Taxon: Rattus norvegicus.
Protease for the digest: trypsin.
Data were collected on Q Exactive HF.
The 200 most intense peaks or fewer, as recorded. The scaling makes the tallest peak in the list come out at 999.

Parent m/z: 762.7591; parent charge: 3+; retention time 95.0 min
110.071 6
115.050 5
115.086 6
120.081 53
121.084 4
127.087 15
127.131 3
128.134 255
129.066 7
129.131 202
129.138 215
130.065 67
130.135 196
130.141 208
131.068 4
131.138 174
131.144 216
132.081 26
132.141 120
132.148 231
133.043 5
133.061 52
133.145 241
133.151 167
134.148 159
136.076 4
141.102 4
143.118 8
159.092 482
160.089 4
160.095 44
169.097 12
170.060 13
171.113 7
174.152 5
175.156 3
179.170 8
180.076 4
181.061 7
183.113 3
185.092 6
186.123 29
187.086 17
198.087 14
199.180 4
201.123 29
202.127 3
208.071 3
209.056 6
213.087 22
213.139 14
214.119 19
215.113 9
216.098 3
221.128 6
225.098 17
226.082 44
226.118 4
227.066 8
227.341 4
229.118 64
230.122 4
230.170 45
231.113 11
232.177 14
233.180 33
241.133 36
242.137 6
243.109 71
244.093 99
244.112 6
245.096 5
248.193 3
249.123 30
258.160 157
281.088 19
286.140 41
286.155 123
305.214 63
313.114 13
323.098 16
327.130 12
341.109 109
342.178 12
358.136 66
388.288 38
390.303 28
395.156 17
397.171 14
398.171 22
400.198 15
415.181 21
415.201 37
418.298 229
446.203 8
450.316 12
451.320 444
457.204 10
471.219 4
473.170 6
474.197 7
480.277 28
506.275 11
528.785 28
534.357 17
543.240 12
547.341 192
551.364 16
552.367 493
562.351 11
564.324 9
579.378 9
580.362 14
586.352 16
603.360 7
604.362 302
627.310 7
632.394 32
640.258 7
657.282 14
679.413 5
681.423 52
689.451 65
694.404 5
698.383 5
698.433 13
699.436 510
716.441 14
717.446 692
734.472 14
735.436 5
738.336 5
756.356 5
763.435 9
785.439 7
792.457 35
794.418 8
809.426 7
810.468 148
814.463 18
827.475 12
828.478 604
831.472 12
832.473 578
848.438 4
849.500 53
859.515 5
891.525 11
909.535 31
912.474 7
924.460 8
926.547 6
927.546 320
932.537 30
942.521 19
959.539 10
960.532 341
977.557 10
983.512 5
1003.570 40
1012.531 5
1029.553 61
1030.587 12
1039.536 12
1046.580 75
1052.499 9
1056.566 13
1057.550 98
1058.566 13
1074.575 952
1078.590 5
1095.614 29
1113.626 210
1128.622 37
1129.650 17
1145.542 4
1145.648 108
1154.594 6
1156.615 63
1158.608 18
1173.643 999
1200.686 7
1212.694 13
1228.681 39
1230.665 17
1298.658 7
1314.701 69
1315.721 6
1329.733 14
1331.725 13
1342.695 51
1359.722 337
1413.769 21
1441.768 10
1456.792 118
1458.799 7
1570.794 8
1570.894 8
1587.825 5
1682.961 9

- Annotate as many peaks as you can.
    1173.64 b8
  1074.58 b7
  717.45 b4
  828.48 y4
  832.47 b5
  699.44 y3
  552.37 y2
  159.09 imm. W
  451.32 y1
  960.53 b6
  1359.72 b9
  927.55 y5
  604.36 b3
  128.13 reporter
  133.15 reporter
  132.15 reporter
  418.30 b1
  131.14 reporter
  129.14 reporter
  1113.63 y6
  130.14 reporter
  129.13 reporter
  130.14 reporter
  547.34 b2
  131.14 reporter
  133.15 reporter
  134.15 reporter
  258.16 int VW-CO
  810.47 y4-H2O
  286.16 int VW
  132.14 reporter
  1145.65 a8
  244.09 int DQ
  1057.55 b7-NH3
  1046.58 a7
  243.11 int QN
  358.14 int DQN
  689.45 a4
  229.12 int LD
  1156.62 b8-NH3
  305.21 intact tag
  120.08 imm. F
  681.42 y3-H2O
  1342.70 b9-NH3
  160.10 imm. W+i
  286.14 int GLD
  909.54 y5-H2O
  932.54 a6
  249.12 int FT
  201.12 int LD-CO
  186.12 int NV-CO
  1095.61 y6-H2O
  390.30 a1
  415.18 int EGLD
  214.12 int NV
  942.52 b6-H2O
  814.46 b5-H2O
  534.36 y2-H2O
  586.35 b3-H2O
  400.20 int NVW
  1331.73 a9
  1212.69 y7
  1056.57 b7-H2O
  342.18 int QNV
  231.11 int FT-H2O
  457.20 int DQNV
  1441.77 b10-NH3
  215.11 int QN-CO
  143.12 int GL-CO
  1570.79 b11-NH3
  171.11 int GL
  1458.80 b10
  221.13 int FT-CO
  244.11 int QN+i
  1587.83 b11
  245.10 int DQ+i
  230.12 int LD+i
  471.22 int LDQN
  121.08 imm. F+i
  127.13 reporter
  202.13 int LD-CO+i
  216.10 int DQ-CO

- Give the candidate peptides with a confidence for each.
  [TMTpro]-IEGLDQNVWVEFTK[TMTpro]
Confidence: secure, 99%

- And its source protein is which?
  Kynurenine--oxoglutarate transaminase 3 (Kyat3, Q58FK9), residues 45 to 58 (not unique: other genes encoding it, 1).

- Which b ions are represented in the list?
  b1, b2, b3, b4, b5, b6, b7, b8, b9, b10 and b11.

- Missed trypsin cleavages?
  None were missed.

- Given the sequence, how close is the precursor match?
  Against the calculated m/z of 762.7590, the error is +0.1 ppm.